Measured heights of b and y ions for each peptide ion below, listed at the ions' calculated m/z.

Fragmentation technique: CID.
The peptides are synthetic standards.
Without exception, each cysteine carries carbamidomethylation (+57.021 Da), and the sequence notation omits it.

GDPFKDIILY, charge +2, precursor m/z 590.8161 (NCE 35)
182.081   14 y(1)+
295.165   30 y(2)+
408.249   6 y(3)+
417.177   2 b(4)+
443.737   11 b(8)++
500.279   76 b(9)++
504.792   100 y(8)++
521.333   2 y(4)+
545.272   6 b(5)+
562.305   9 y(9)++
636.360   1 y(5)+
764.455   2 y(6)+
773.383   9 b(7)+
886.467   60 b(8)+
911.524   1 y(7)+
999.551   57 b(9)+
1008.576   1 y(8)+

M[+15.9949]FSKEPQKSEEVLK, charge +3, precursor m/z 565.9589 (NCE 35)
260.197   16 y(2)+
295.111   12 b(2)+
359.265   7 y(3)+
368.670   2 b(6)++
382.143   4 b(3)+
416.742   7 y(7)++
432.700   4 b(7)++
480.772   4 y(8)++
488.308   9 y(4)+
496.747   5 b(8)++
510.238   7 b(4)+
529.298   65 y(9)++
540.263   7 b(9)++
593.819   7 y(10)++
604.784   4 b(10)++
617.350   5 y(5)+
639.281   28 b(5)+
657.867   12 y(11)++
669.306   7 b(11)++
701.383   100 y(12)++
704.383   37 y(6)+
718.840   12 b(12)++
775.382   32 b(13)++
832.477   16 y(7)+
864.392   11 b(7)+
1057.589   5 y(9)+

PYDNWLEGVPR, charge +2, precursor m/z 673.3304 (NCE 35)
261.123   12 b(2)+
272.172   78 y(2)+
371.240   10 y(3)+
376.150   22 b(3)+
428.262   100 y(4)+
485.759   2 y(8)++
490.193   15 b(4)+
543.272   3 y(9)++
557.304   66 y(5)+
624.804   9 y(10)++
676.273   2 b(5)+
789.357   14 b(6)+
856.468   29 y(7)+
918.399   18 b(7)+
970.510   29 y(8)+
975.421   5 b(8)+
1074.489   37 b(9)+
1085.537   69 y(9)+
1171.542   6 b(10)+
1248.601   16 y(10)+

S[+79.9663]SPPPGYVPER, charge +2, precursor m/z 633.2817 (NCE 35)
401.214   24 y(3)+
457.740   6 y(8)++
500.283   13 y(4)+
506.267   100 y(9)++
549.783   2 y(10)++
663.346   2 y(5)+
766.281   4 b(7)+
817.420   3 y(7)+
865.349   6 b(8)+
914.473   9 y(8)+

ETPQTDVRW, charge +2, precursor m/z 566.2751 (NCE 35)
205.097   13 y(1)+
231.098   3 b(2)+
361.198   22 y(2)+
451.230   100 y(7)++
456.209   5 b(4)+
460.267   10 y(3)+
464.230   8 b(8)++
501.754   5 y(8)++
557.257   66 b(5)+
575.294   7 y(4)+
672.284   2 b(6)+
676.341   10 y(5)+
771.352   2 b(7)+
804.400   2 y(6)+
901.453   10 y(7)+
927.453   5 b(8)+